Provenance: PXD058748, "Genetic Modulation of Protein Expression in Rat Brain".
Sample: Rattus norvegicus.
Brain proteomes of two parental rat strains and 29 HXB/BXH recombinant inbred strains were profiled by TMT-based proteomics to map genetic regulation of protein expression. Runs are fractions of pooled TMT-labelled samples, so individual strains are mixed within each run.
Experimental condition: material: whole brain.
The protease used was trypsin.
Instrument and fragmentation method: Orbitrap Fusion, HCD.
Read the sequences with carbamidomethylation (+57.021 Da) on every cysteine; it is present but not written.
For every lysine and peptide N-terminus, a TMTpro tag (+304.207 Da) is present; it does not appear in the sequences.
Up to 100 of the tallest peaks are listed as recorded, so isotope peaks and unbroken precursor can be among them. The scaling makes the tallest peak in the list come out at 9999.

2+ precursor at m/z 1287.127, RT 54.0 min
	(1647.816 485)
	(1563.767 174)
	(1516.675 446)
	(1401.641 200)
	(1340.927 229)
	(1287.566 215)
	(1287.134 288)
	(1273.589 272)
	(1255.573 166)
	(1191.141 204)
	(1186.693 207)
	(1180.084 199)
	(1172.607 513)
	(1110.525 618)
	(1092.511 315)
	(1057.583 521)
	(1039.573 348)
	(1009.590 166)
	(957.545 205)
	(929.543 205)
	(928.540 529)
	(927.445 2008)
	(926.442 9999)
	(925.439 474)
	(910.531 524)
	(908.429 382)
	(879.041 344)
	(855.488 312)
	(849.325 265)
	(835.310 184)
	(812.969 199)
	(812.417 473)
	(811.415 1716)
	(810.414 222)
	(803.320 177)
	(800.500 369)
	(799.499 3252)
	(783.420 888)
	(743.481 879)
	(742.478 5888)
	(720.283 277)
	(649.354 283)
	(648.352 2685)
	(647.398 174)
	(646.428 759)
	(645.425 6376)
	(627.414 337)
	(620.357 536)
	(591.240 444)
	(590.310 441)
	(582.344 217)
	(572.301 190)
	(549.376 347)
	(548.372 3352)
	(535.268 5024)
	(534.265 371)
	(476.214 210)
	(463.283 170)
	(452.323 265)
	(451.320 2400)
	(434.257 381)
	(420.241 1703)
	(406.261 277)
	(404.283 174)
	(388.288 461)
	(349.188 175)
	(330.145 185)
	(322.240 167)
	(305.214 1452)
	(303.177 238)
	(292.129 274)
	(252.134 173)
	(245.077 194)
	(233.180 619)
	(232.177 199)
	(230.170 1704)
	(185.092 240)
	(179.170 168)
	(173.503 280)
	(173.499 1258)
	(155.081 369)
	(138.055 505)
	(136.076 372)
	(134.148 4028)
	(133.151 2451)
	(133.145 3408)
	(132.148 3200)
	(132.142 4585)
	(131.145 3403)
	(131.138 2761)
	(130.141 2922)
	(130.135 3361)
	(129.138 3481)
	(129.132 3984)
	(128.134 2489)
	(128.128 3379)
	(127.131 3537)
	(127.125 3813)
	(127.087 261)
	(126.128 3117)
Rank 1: DDLYDPSYQDEEGPPPK, 99%
PTMs: only the fixed ones | Explained intensity: 90% | Observed mass: 2572.239 Da
Explained peaks:
tag reporter: 126.128
internal-GP-CO: 127.087
tag reporter: 127.125
tag reporter: 127.131
tag reporter: 128.128
tag reporter: 128.134
tag reporter: 129.132
tag reporter: 129.138
tag reporter: 130.135
tag reporter: 130.141
tag reporter: 131.138
tag reporter: 131.145
tag reporter: 132.142
tag reporter: 132.148
tag reporter: 133.145
tag reporter: 133.151
tag reporter: 134.148
immonium Y: 136.076
internal-GP: 155.081
internal-PS: 185.092
internal-DE: 245.077
internal-GPP: 252.134
internal-YQ: 292.129
tag ion: 305.214
internal-GPPP: 349.188
b1: 420.241
y1: 451.320
y1 iso1: 452.323
internal-PSYQ: 476.214
b2: 535.268
y2: 548.372
y2 iso1: 549.376
internal-PSYQD: 591.240
a3: 620.357
y3-H2O: 627.414
y3: 645.425
y3 iso1: 646.428
b3: 648.352
b3 iso1: 649.354
internal-PSYQDE: 720.283
y4: 742.478
y4 iso1: 743.481
a4: 783.420
y5: 799.499
y5 iso1: 800.500
b4: 811.415
b4 iso1: 812.417
b5-H2O: 908.429
y6-H2O: 910.531
b5: 926.442
b5 iso1: 927.445
y6: 928.540
y6 iso1: 929.543
y7-H2O: 1039.573
y7: 1057.583
b7-H2O: 1092.511
b7: 1110.525
y8: 1172.607
b8-H2O: 1255.573
b8: 1273.589
p 2+: 1287.134
b9: 1401.641
b10: 1516.675
y12: 1647.816